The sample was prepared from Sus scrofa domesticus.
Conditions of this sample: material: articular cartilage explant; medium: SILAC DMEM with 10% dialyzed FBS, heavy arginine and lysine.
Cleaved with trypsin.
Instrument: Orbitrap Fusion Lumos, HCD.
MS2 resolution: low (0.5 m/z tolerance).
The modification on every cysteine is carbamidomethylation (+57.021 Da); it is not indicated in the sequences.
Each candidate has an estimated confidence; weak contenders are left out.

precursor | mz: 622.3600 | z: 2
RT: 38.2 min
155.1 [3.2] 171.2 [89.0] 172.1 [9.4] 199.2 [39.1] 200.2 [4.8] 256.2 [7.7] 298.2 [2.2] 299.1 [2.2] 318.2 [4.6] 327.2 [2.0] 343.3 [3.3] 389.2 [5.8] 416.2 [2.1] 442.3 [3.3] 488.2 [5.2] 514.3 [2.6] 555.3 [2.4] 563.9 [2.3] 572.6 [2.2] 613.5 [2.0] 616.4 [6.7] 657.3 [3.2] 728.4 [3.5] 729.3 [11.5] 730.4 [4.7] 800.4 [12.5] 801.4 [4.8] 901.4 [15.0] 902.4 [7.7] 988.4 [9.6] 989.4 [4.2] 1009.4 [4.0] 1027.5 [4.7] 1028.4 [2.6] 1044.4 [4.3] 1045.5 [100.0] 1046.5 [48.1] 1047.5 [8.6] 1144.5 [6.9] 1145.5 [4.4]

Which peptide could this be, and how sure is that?
VVGSTALQVAYK(+8) (99%)

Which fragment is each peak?
155.1 -> y1, 318.2 -> y2, 389.2 -> y3, 488.2 -> y4, 616.4 -> y5, 729.3 -> y6, 800.4 -> y7, 901.4 -> y8, 988.4 -> y9, 1045.5 -> y10, 1144.5 -> y11, 199.2 -> b2, 256.2 -> b3, 343.3 -> b4, 1027.5 -> y10-H2O, 171.2 -> a2, 416.2 -> a5, 728.4 -> a8, 613.5 -> precursor-H2O++, 730.4 -> y6 isotope, 801.4 -> y7 isotope, 902.4 -> y8 isotope, 989.4 -> y9 isotope, 1028.4 -> y10-H2O isotope, 1046.5 -> y10 isotope, 1145.5 -> y11 isotope

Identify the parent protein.
Collagen alpha-1(IX) chain (COL9A1, A0A8D0XSJ2), residues 77 to 88; it is shared, with other genes numbering 2.

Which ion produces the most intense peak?
m/z 1045.5, ion y10, the last 10 residues (GSTALQVAYK), charge 1+.